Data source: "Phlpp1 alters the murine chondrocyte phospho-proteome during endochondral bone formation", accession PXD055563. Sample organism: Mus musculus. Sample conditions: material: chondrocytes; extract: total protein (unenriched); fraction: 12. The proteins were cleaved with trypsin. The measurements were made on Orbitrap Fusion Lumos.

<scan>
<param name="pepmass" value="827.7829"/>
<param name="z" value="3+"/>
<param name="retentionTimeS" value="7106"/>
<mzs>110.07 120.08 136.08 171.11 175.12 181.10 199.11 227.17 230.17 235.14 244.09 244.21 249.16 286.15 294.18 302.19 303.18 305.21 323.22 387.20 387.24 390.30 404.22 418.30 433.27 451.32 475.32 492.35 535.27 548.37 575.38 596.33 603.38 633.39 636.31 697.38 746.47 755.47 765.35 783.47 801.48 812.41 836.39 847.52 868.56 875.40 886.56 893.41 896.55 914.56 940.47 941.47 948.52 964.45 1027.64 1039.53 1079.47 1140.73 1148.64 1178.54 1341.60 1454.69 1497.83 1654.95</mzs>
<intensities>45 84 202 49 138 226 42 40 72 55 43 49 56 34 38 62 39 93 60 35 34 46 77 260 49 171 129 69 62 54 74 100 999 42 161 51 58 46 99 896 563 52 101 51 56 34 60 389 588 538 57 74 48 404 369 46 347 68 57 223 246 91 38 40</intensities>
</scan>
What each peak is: 175.12 (y1 +R), 303.18 (y2 +Q), 404.22 (y3 +T), 535.27 (y4 +M), 636.31 (y5 +T), 765.35 (y6 +E), 836.39 (y7 +A), 893.41 (y8 +G), 964.45 (y9 +A), 1079.47 (y10 +D), 1178.54 (y11 +V), 1341.60 (y12 +Y), 1454.69 (y13 +L), 418.30 (b1 +[+304.2071]-I), 475.32 (b2 +G), 603.38 (b3 +Q), 801.48 (b5 +PT), 914.56 (b6 +L), 1027.64 (b7 +L), 1140.73 (b8 +L), 286.15 (y2-NH3), 387.20 (y3-NH3), 875.40 (y8-H2O), 783.47 (b5-H2O), 896.55 (b6-H2O), 390.30 (a1), 575.38 (a3), 886.56 (a6), 171.11 (int(PT-CO)), 181.10 (int(PT-H2O)), 199.11 (int(PT)), 227.17 (int(LL)), 244.09 (int(DAG)), 136.08 (Y immonium), 305.21 (intact tag)
Likeliest peptide: [+304.2071]-IGQPTLLLYVDAGAETMTQR [0.99]
Mods: a TMTpro tag on the N-terminus | Elemental formula: C103[13C]7H182N26[15N]2O34S | Calculated mass: 2480.3270 Da | Mass error: -0.0 ppm | Matched intensity: 82%